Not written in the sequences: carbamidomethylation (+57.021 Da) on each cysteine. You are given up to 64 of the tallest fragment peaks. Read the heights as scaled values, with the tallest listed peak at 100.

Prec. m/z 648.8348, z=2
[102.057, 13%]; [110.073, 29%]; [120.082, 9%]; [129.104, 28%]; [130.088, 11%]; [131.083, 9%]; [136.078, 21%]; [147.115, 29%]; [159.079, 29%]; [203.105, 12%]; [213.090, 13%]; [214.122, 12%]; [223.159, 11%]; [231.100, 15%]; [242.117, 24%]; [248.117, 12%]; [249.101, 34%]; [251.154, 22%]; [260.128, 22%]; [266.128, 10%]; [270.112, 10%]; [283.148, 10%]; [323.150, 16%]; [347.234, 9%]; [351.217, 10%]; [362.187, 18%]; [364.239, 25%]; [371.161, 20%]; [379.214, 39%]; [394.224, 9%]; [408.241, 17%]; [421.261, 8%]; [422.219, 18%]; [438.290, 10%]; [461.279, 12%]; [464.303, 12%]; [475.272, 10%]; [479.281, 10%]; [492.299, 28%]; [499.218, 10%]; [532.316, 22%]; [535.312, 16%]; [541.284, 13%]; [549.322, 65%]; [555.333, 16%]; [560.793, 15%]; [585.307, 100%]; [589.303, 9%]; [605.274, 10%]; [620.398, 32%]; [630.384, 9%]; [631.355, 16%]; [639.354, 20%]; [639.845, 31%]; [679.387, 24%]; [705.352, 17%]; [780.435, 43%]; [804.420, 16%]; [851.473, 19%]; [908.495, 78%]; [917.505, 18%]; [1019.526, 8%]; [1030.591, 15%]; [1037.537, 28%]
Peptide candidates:
1. TGTEGATFANSIK, 0.99
PTMs: none; Chemical formula: C55H89N15O21; Share of listed intensity explained: 36%; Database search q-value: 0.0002; From protein: Amino acid ABC transporter substrate-binding protein/permease (RAK27_02840, A0AAW9K1D5); Residues: 149-161; Species: Carnobacterium maltaromaticum; Order not shown by the fragments: T1-G2, S11-I12
Matched peaks: 102.057 Imm-E, 120.082 Imm-F, 129.104 y1-H2O, 130.088 y1-NH3, 131.083 a2, 147.115 y1, 159.079 b2, 242.117 b3-H2O, 260.128 b3, 347.234 y3, 371.161 b4-H2O, 461.279 y4, 499.218 b6-H2O, 532.316 y5, 560.793 y11-H2O^2, 589.303 y12-H2O^2, 679.387 y6, 780.435 y7, 851.473 y8, 908.495 y9, 1019.526 y10-H2O, 1037.537 y10

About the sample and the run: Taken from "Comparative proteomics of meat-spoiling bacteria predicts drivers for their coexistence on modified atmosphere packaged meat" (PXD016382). Protein digestion was performed with trypsin. The spectra come from Q Exactive HF-X, and fragmentation was by HCD.